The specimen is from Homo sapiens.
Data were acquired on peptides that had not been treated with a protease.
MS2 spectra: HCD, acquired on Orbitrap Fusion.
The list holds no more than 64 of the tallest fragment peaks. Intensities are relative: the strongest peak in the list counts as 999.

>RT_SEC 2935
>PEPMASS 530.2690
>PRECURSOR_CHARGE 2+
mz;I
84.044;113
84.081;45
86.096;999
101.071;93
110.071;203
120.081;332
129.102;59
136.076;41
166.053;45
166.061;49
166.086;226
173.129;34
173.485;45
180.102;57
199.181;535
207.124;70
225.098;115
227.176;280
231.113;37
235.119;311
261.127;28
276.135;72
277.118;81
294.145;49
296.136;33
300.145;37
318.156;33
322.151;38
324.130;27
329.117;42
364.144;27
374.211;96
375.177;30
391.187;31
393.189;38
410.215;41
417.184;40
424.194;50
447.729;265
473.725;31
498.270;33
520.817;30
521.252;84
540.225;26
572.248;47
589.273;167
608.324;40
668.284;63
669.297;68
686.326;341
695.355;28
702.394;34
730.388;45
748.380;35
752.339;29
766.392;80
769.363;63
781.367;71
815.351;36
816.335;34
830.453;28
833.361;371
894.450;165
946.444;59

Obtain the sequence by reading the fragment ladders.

The neutral mass of the precursor (m/z 530.2690, 2+) is 1058.523 Da.

In the y series, reading runs from the C-terminus and begins at water plus a proton (19.018):
y1 166.086: +147.068 = F
y2 294.145: +128.059 = Q
y(n) 589.273: +295.128 = a gap of unknown composition
y(n) 686.326: +97.053 = P
y(n) 833.361: +147.035 = M(+15.99)
y(n) 946.444: +113.083 = L/I
Final y -> MH+: 113.09 = L/I

b fragments, read from the N-terminus, starting with one proton (1.007):
b2 227.176: +226.169 = a gap consistent with L/I + L/I
b3 374.211: +147.035 = M(+15.99)
b5 608.324: +234.113 = a gap (could be A + Y, or F + S, or H + P, in either order)
b6 695.355: +87.031 = S
b7 766.392: +71.037 = A
b8 894.450: +128.058 = Q
From the final b ion to the full peptide (MH+, water subtracted): 147.07 = F

Between the cleavages of b 608.324 and y 589.273, by the precursor mass: 137.06 = H

The match is the peptide LLM(+15.99)PHSAQF. Its calculated mass is 1058.522 Da. These steps cannot tell L from I.

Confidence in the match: confident, 99%
Fragment matches:
166.086 → y1
294.145 → y2
589.273 → y5
686.326 → y6
833.361 → y7
417.184 → y7++
946.444 → y8
473.725 → y8++
227.176 → b2
374.211 → b3
608.324 → b5
695.355 → b6
766.392 → b7
894.450 → b8
447.729 → b8++
276.135 → y2-H2O
277.118 → y2-NH3
572.248 → y5-NH3
669.297 → y6-NH3
769.363 → y7-CH4SO
815.351 → y7-H2O
816.335 → y7-NH3
702.394 → b7-CH4SO
748.380 → b7-H2O
830.453 → b8-CH4SO
199.181 → a2
498.270 → parent-CH4SO++
207.124 → internal-PH-CO
225.098 → internal-HS
235.119 → internal-PH
261.127 → internal-LM(+15.99)
296.136 → internal-HSA
322.151 → internal-PHS
393.189 → internal-PHSA
424.194 → internal-HSAQ
84.044 → imm(Q-NH3)
86.096 → imm(L/I)
101.071 → imm(Q)
110.071 → imm(H)
120.081 → imm(F)